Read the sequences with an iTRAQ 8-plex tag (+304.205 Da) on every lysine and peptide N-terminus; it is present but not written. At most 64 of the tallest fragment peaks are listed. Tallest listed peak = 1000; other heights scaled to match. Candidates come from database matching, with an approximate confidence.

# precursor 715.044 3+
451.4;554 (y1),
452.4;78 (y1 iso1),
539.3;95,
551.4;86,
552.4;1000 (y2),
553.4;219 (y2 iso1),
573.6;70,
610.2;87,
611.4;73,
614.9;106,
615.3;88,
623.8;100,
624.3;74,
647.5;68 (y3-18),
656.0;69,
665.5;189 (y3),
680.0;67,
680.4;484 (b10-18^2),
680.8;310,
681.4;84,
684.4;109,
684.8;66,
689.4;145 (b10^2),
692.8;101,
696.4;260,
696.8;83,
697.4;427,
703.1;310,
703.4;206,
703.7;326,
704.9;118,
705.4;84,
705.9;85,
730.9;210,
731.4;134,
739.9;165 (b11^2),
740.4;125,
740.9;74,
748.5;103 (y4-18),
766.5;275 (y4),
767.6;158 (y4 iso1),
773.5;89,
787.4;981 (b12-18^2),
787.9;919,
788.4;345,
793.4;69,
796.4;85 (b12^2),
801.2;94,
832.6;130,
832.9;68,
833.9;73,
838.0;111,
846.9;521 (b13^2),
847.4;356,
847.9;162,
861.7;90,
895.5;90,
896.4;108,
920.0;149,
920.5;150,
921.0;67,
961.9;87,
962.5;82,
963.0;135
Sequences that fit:
#1 DSTYSMSSTLTLTK (probable, 90%)
Modifications: only the fixed ones; Calculated monoisotopic mass: 2142.1340 Da; Intensity explained: 40%; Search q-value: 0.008

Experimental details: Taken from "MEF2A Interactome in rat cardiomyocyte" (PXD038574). Sample source (organism): Rattus norvegicus. Recorded for this sample: strain: Sprague Dawley; material: primary neonatal cardiomyocytes; treatment: anti-Flag immunoprecipitation; medium: DMEM/F12 with 10% fetal bovine serum; mixed conditions: 3 Flag-MEF2A transfected and 3 non-transfected control IPs. Proteolysis: trypsin. Spectra from Orbitrap Fusion, fragmentation method CID. Low-resolution MS/MS; allow 0.5 m/z on fragment masses.